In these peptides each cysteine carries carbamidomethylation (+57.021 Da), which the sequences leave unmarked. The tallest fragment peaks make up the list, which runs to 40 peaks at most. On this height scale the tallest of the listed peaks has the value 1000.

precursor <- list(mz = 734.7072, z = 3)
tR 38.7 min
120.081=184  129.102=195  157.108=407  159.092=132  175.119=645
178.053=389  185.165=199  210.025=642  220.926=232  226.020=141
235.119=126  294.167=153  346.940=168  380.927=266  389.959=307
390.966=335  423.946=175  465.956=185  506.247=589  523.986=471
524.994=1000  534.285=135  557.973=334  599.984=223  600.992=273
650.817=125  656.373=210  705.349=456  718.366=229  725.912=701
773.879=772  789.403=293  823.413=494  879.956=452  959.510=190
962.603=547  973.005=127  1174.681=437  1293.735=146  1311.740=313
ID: unknown
Observed mass: 2201.100 Da

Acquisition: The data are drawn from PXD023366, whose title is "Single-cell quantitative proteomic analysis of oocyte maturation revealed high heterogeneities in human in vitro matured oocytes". The origin of the sample is Homo sapiens. Recorded for this sample: material: oocyte (single cell); time: metaphase II; treatment: in vivo maturation. Digest: trypsin. Note that the data were acquired on Q Exactive HF with HCD fragmentation.